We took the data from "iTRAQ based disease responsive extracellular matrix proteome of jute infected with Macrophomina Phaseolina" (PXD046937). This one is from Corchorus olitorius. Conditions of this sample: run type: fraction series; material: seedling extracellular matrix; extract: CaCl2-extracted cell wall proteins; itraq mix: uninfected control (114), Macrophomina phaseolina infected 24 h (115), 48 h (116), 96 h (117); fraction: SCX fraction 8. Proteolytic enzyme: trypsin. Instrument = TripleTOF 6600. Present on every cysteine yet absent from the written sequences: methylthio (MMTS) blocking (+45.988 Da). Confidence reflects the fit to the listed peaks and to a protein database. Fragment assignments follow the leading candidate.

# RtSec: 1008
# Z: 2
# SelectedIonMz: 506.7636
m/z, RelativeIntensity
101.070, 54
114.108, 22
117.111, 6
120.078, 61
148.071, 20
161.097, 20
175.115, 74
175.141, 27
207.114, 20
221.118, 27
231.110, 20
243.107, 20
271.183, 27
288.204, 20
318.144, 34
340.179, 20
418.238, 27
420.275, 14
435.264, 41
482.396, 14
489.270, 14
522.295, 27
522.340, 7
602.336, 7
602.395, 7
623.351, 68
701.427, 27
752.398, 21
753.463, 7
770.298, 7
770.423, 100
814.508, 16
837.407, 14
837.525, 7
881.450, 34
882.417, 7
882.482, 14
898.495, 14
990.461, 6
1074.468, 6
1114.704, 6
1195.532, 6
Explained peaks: {"175.115": "y1 +R", "288.204": "y2 +I", "435.264": "y3 +F", "522.295": "y4 +S", "623.351": "y5 +T", "770.423": "y6 +F", "898.495": "y7 +Q", "243.107": "b3 +GGQ", "271.183": "y2-NH3", "418.238": "y3-NH3", "752.398": "y6-H2O", "881.450": "y7-NH3", "101.070": "imm Q", "120.078": "imm F"}
Candidates:
  GGQFTSFIR, probability 0.99
Calculated monoisotopic mass: 1011.5138 Da; Matched intensity: 60%; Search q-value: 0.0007; Source protein: FAS1 domain-containing protein (COLO4_27041, A0A1R3HT19); Residues: 43-51; Order taken from the database: none